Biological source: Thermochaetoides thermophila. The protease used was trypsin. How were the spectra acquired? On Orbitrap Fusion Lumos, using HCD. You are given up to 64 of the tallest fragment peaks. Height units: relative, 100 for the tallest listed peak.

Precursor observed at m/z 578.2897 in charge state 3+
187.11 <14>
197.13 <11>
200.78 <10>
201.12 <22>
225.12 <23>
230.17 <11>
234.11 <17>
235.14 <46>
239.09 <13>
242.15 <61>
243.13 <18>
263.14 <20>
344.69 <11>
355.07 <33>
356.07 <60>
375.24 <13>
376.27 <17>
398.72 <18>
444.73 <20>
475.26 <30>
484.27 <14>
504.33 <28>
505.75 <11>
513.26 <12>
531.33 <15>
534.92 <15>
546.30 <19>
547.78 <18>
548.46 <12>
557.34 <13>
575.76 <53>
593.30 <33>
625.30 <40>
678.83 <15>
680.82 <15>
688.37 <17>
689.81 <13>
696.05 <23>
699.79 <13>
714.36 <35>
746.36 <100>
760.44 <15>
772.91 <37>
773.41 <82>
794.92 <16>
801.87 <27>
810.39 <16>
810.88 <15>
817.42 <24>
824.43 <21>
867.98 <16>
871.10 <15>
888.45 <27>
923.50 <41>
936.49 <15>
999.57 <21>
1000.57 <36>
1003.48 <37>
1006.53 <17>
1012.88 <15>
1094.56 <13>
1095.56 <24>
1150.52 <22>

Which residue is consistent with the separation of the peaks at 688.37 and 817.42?
Subtraction gives 129.05, which matches the residue mass of glutamate (E) (129.04).

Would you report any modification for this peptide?
Yes, oxidation on M6.

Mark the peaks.
m/z 475.26: y4
m/z 688.37: y6
m/z 344.69: y6++
m/z 817.42: y7
m/z 888.45: y8
m/z 444.73: y8++
m/z 1003.48: y9
m/z 1150.52: y10
m/z 575.76: y10++
m/z 625.30: y11++
m/z 689.81: y12++
m/z 746.36: y13++
m/z 810.39: y14++
m/z 242.15: b2
m/z 484.27: b4
m/z 593.30: y11-CH4SO++
m/z 680.82: y12-H2O++
m/z 714.36: y13-CH4SO++
m/z 801.87: y14-NH3++
m/z 225.12: b2-NH3

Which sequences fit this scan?
IQLEVM[Oxidation]DAENVGKDR
Assignment confidence: 99%

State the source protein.
Putative lipid-binding protein (CTHT_0056130, G0SC68, Chaetomium thermophilum), residues 785 to 799.

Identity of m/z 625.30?
Peak m/z 625.30 -> y11++: the last 11 residues (VMDAENVGKDR), charge 2+.

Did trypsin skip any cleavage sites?
1, located after K13.